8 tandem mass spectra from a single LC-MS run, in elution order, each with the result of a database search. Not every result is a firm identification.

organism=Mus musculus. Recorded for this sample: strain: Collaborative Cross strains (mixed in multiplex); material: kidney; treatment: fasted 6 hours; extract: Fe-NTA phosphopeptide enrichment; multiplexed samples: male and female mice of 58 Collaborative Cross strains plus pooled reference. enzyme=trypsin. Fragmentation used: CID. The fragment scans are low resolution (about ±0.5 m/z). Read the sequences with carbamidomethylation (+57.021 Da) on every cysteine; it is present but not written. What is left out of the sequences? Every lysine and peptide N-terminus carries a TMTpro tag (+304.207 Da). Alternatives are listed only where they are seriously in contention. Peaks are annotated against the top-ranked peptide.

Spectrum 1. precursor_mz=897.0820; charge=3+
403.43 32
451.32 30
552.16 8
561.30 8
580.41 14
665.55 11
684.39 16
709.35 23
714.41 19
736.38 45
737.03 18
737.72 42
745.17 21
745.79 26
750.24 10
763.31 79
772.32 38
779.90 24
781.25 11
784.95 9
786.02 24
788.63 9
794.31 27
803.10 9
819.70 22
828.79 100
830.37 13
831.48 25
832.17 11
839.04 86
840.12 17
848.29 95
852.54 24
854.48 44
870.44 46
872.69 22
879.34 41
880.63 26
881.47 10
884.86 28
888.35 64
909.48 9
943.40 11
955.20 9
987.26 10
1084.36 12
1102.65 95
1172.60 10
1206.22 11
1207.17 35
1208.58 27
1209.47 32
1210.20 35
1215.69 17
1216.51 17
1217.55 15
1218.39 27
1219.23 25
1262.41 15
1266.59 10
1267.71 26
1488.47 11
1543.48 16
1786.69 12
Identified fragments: 451.32 y1 +K, 403.43 y4^2 +PTR, 714.41 y10^2, 794.31 y11^2 +C, 684.39 b3 +SYE, 987.26 b6 +SSE, 1102.65 b7 +D, 1262.41 b8 +C, 1488.47 b10 +PE, 803.10 y12-98^2, 1084.36 b7-18, 1786.69 b14-98, 830.37 a5, 665.55 y10-98^2 or y9^2
Best candidate: SYESSEDCPEAASS[Phospho]PTRK
Match probability: 65%
Alternatives: SYESSEDCPEAAS[Phospho]SPTRK [20%]
The site of the modification is ambiguous.
Species: Mus musculus

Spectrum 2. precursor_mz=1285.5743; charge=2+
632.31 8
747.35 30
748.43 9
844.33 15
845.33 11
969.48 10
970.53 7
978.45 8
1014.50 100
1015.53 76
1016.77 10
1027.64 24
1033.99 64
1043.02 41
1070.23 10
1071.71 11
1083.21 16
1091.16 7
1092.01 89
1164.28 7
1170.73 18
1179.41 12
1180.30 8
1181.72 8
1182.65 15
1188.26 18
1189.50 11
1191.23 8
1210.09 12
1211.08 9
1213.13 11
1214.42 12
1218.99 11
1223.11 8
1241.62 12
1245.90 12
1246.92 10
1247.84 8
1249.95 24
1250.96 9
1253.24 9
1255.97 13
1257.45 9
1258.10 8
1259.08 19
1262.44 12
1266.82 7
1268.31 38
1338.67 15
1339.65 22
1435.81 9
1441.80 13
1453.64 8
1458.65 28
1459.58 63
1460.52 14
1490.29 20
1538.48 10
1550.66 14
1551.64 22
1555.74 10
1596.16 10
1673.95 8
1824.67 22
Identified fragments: 1441.80 y12, 1538.48 y13 +P, 747.35 b4, 844.33 b5 +P, 1214.42 y11-98, 1014.50 b7-18, 1241.62 b9-17, 1338.67 b10-17, 1453.64 b11-17, 1091.16 b17-98^2, 1181.72 b18-18^2, 748.43 b4 iso1, 845.33 b5 iso1, 1015.53 b7-18 iso1
Best candidate: QSARPSTPEPDCT[Phospho]QLEPTGD
Match probability: 35%
Alternatives: QSARPST[Phospho]PEPDCTQLEPTGD [30%]; QSARPSTPEPDCTQLEPT[Phospho]GD [15%]; QSARPS[Phospho]TPEPDCTQLEPTGD [10%]
The site of the modification is ambiguous.
Species: Mus musculus

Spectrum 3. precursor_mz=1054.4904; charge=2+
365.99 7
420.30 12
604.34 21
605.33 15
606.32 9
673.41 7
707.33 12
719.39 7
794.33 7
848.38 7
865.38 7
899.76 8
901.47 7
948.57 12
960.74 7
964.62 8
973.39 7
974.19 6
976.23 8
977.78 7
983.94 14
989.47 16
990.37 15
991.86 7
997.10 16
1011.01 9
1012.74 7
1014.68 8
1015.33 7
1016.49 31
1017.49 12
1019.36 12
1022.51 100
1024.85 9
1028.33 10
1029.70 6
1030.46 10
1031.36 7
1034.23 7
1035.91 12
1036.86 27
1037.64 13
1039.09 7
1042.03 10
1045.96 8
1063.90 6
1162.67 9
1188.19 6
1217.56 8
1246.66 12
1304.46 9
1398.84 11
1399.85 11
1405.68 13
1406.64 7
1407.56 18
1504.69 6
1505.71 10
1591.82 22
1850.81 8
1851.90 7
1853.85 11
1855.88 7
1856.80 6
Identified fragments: 604.34 y5, 719.39 y6 +D, 848.38 y7 +E, 420.30 b1 +D, 707.33 b4 +SVT, 1504.69 b11, 1016.49 y9-18, 1217.56 y11-17, 1162.67 b9-98, 1017.49 y9-18 iso1
Best candidate: DSVTS[Phospho]AESVEDLTSQR
Match probability: 50%
Alternatives: DSVTSAES[Phospho]VEDLTSQR [45%]
The site of the modification is ambiguous.
Species: Mus musculus

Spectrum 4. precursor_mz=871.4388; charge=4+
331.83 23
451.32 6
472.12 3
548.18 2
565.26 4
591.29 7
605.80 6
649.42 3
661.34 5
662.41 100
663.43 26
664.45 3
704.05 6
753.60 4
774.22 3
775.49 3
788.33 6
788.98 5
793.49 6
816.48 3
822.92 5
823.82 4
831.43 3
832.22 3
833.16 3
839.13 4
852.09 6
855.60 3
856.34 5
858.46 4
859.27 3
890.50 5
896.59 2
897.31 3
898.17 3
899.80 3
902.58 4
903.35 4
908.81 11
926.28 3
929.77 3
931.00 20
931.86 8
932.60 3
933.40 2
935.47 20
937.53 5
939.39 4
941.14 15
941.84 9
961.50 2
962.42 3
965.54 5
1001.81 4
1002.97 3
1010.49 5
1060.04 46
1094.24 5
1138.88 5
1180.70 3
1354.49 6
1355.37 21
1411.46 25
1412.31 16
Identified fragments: 451.32 y1 +K, 565.26 y2 +N, 662.41 y3 +P, 331.83 y3^2, 775.49 y4 +I, 890.50 y5 +D, 931.00 b14^2, 1411.46 b24^2, 605.80 b8-98^2, 1010.49 b17-98^2, 663.43 y3 iso1
Best candidate: EVSS[Phospho]RPST[Phospho]PGLSVVSGISATSEDIPNK
Match probability: 25%
Alternatives: EVS[Phospho]SRPST[Phospho]PGLSVVSGISATSEDIPNK [25%]; EVSSRPS[Phospho]T[Phospho]PGLSVVSGISATSEDIPNK [15%]; EVSS[Phospho]RPS[Phospho]TPGLSVVSGISATSEDIPNK [10%]
The site of the modification is ambiguous.

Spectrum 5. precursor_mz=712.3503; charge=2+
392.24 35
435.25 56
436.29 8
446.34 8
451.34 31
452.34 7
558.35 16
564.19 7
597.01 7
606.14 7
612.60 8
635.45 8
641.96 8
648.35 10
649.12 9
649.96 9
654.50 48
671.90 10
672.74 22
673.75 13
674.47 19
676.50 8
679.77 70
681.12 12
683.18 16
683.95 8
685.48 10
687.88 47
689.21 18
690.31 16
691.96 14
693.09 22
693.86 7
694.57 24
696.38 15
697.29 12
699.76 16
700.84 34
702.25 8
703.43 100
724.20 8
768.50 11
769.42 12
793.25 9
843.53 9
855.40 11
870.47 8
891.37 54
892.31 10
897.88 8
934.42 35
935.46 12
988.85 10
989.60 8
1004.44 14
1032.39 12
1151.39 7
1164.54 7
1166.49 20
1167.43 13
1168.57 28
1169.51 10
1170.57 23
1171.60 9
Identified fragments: 435.25 y3 +LFR, 768.50 y6 +FAD, 1032.39 y8 +PS[Phospho], 392.24 b1 +S, 934.42 y8-98, 558.35 b3-98, 891.37 b6-98, 1004.44 b7-98, 1151.39 b8-98, 703.43 precursor-18^2, 436.29 y3 iso1, 892.31 b6-98 iso1
Best candidate: SPS[Phospho]FADLFR
Match probability: 90%
Alternatives: S[Phospho]PSFADLFR [10%]
The site of the modification is ambiguous.
Mods: phosphorylation on S3 | Theoretical neutral mass: 1422.6869 Da | Species: Mus musculus | Stretches of unproven order: P2-S3, F4-D6, L7-R9

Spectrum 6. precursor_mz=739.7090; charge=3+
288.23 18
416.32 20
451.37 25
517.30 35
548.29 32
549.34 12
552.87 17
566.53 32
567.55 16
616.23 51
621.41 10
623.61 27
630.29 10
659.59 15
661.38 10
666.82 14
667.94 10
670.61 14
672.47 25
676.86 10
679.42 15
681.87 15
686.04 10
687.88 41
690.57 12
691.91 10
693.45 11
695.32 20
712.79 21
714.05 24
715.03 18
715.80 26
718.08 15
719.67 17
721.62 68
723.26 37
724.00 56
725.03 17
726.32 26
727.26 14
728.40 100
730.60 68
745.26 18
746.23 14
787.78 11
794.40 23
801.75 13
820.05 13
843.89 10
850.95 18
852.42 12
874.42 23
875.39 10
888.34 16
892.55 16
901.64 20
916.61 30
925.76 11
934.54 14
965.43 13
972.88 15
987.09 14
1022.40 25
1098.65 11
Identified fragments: 288.23 y2 +LR, 416.32 y3 +Q, 517.30 y4 +T, 630.29 y5 +I, 874.42 y7 +ED, 672.47 b9^2, 794.40 b11^2 +ED, 850.95 b12^2 +I, 901.64 b13^2 +T, 965.43 b14^2 +Q, 623.61 b9-98^2, 687.88 b10-98^2, 852.42 b13-98^2, 916.61 b14-98^2, 616.23 y10^2 or b8^2, 892.55 y15^2 or b13-18^2, 875.39 y7 iso1
Best candidate: ELSAS[Phospho]NPFLEDITQLR
Match probability: 55%
Alternatives: ELS[Phospho]ASNPFLEDITQLR [40%]
The site of the modification is ambiguous.
Species: Mus musculus

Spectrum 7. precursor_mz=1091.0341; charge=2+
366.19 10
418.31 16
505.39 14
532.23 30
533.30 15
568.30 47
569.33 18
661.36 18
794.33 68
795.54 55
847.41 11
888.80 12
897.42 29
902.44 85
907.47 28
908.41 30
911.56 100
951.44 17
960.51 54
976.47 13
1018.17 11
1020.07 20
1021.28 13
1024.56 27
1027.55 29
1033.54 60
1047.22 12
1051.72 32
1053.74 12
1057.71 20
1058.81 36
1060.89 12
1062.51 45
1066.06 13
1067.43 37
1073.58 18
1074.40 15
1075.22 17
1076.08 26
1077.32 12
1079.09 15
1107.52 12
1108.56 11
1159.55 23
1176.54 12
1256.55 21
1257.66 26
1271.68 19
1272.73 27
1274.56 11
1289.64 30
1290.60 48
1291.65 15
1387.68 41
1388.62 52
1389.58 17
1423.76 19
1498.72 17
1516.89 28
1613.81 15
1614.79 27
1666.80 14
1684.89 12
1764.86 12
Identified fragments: 568.30 y5, 794.33 y7 +PE, 907.47 y8 +L, 1107.52 y10 +SL, 418.31 b1 +L, 505.39 b2 +S, 1274.56 b8, 1387.68 b9 +L, 1613.81 b11 +PE, 661.36 b4-98, 847.41 b5-98, 976.47 b6-98, 1176.54 b8-98, 1256.55 b8-18, 1289.64 b9-98, 569.33 y5 iso1
Best candidate: LSSS[Phospho]WESLLPEPAHPF
Match probability: 55%
Alternatives: LSS[Phospho]SWESLLPEPAHPF [40%]
The site of the modification is ambiguous.
Species: Mus musculus

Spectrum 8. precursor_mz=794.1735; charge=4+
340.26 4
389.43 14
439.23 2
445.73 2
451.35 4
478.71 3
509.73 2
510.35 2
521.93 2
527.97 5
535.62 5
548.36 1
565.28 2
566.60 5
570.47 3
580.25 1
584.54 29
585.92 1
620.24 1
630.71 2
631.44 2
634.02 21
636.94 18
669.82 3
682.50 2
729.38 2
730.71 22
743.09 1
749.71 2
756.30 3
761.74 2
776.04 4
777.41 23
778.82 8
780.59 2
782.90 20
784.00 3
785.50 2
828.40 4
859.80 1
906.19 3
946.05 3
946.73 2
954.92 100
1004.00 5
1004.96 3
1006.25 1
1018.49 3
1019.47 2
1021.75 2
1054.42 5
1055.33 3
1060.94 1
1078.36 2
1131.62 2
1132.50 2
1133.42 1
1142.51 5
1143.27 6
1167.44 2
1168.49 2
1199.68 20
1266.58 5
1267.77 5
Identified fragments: 451.35 y1 +K, 777.41 y4 +PDN, 389.43 y4^2, 445.73 y5^2 +L, 510.35 y6^2 +E, 906.19 y13^2, 954.92 y14^2 +P, 636.94 y14^3, 1004.00 y15^2 +V, 782.90 y18^3 +PEI, 828.40 b4, 1054.42 b6 +PE, 1167.44 b7 +I, 584.54 b7^2, 1266.58 b8 +V, 634.02 b8^2, 1142.51 b17^2, 730.71 b11-98^2 or b10^2, 1055.33 b6 iso1, 1168.49 b7 iso1
Best candidate: ENS[Phospho]LPEIVPPPFHTVLELPDNK
Match probability: 99%
Mods: phosphorylation on S3 | Theoretical neutral mass: 3172.6707 Da | Species: Mus musculus | Stretches of unproven order: E1-L4, P5-E6, P10-L16, P19-N21